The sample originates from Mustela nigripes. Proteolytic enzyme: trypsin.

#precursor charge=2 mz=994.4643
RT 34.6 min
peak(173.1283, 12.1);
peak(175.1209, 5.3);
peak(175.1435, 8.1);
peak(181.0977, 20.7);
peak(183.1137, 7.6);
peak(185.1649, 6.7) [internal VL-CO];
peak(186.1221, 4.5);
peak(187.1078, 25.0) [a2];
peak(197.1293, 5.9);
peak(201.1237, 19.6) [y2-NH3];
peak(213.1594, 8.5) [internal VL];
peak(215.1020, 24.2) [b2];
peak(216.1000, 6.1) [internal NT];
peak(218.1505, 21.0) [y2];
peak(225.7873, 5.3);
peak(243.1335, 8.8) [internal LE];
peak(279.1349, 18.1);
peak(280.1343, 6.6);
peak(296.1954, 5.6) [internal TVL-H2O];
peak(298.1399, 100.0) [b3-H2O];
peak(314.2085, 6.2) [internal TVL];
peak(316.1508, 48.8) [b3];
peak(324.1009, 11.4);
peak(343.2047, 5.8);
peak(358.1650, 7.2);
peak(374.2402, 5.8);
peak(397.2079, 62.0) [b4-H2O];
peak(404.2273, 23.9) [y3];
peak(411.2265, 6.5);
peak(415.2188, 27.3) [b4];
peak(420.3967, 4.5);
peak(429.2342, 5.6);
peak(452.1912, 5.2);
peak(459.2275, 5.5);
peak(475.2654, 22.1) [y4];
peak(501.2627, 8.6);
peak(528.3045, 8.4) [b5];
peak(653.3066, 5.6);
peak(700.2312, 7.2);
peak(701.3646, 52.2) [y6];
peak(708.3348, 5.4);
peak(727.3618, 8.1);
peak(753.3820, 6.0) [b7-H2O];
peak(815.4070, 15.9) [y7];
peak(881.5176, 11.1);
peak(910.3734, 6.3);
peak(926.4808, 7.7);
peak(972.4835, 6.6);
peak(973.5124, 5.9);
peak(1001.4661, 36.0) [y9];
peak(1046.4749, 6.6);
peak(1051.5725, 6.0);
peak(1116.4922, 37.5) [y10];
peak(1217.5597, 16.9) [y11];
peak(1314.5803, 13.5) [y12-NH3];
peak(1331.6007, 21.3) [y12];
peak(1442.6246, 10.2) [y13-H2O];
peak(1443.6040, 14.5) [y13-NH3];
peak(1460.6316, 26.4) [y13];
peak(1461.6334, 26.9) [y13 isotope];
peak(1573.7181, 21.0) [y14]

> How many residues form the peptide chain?
Peptide length = 18 residues.

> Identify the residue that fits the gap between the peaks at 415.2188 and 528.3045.
Observed difference: 113.0857. Matching residue: leucine or isoleucine (L/I). Residue mass: 113.0841.

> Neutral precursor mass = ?
The expression (m/z − 1.00728) × 2 evaluates to 1986.914 Da.

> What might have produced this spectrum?
1) DVTVLENTN[Deamidated]GENPEAWAK, 99%

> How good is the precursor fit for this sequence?
The theoretical value, m/z 994.4658, yields a relative error of -1.5 ppm.

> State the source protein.
Lactotransferrin (LTF, M3YUR9, Mustela putorius), residues 567 to 584.

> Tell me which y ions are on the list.
y2, y3, y4, y6, y7, y9, y10, y11, y12, y13 and y14.

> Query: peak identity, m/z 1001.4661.
m/z 1001.4661 represents y9, namely the last 9 residues (GENPEAWAK), charge 1+.